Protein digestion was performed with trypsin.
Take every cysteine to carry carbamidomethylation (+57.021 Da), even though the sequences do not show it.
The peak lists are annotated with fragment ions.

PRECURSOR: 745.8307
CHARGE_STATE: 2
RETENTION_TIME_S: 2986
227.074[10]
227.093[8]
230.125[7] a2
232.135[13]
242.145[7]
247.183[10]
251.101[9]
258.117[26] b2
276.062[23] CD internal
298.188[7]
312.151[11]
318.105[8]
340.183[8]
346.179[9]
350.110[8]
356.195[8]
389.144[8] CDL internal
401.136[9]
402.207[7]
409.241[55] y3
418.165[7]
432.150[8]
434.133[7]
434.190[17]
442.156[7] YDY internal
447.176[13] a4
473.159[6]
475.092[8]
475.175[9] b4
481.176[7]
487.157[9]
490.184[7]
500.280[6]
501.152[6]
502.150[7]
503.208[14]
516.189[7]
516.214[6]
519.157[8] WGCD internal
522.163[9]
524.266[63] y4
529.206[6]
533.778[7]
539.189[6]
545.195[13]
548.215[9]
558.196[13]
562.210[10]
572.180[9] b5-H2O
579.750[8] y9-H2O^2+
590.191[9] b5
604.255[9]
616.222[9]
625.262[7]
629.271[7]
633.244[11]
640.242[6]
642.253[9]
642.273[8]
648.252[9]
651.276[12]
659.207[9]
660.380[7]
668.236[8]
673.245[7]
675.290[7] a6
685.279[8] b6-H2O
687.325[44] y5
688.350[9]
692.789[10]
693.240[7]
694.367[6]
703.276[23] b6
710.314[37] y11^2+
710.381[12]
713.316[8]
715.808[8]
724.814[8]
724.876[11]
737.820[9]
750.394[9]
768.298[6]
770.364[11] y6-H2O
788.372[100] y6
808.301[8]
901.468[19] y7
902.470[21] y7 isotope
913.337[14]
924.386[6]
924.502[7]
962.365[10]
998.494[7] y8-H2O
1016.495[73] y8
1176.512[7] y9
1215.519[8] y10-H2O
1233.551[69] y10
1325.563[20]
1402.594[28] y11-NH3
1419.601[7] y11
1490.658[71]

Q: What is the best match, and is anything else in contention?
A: AWGCDLTYDYVK [99%]